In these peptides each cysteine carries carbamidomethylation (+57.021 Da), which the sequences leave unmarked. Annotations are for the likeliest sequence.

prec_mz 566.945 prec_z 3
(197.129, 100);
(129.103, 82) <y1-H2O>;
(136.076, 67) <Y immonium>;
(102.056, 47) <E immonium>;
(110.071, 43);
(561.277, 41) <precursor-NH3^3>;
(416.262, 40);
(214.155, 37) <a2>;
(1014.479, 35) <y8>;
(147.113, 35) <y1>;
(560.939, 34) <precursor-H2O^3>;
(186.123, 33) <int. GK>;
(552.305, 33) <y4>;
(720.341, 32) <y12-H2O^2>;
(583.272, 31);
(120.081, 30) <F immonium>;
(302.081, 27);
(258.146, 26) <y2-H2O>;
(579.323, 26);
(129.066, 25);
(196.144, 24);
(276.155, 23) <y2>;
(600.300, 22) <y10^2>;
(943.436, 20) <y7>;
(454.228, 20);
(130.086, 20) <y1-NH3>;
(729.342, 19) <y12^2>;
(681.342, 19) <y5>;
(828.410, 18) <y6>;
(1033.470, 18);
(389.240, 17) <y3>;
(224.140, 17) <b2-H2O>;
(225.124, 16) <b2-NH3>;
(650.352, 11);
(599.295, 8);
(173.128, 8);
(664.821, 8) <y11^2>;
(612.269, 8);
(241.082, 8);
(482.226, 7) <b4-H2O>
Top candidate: QIEEGKADFEYLEK
Match confidence: 0.99
Runners-up: nothing close
Mods: none; Molecular formula: C76H115N17O27; Share of listed intensity explained: 65%; Cleavages seen: 11 of 13; Observed mass: 1697.813 Da; Residues the ladder does not order: Q1-I2, G5-K6

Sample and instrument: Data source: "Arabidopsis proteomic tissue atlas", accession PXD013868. This one is from Arabidopsis thaliana. Cleavage enzyme: trypsin. The instrument in this experiment was Q Exactive HF; ions were fragmented by HCD.